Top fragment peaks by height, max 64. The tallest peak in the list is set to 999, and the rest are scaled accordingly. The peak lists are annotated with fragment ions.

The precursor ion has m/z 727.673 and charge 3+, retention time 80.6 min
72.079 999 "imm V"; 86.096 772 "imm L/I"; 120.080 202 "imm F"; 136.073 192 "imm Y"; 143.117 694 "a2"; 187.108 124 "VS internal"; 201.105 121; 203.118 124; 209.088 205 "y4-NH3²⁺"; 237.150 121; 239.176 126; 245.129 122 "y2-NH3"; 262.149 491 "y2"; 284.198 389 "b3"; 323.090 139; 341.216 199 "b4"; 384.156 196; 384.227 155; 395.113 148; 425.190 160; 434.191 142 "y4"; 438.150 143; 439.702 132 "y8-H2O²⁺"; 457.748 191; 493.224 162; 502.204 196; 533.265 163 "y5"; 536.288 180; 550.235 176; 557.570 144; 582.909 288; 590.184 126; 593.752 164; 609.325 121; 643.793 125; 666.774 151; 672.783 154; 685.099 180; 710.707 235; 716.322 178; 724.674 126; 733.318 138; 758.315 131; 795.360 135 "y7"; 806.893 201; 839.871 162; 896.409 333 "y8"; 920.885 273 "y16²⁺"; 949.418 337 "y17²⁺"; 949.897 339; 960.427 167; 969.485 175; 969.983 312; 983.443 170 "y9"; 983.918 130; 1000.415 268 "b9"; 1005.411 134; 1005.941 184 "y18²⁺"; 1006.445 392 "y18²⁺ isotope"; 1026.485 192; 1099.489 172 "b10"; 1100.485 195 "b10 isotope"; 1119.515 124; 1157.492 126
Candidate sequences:
- GILGYTEEDVVSTDFVGDSR, carrying a sodium ion in place of a proton (+21.982 Da) at an undetermined site (confidence 90%)
Measured neutral mass: 2179.997 Da

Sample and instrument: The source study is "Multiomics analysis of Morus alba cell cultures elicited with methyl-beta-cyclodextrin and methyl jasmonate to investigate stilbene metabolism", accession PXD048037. Organism of origin: Morus alba. Conditions of this sample: material: suspension culture cells; extract: total protein, phenol extraction, tryptic digest. Peptides were produced with trypsin as the protease. The fragmentation method was CID, and the measurements were made on 6550 iFunnel Q-TOF LC/MS.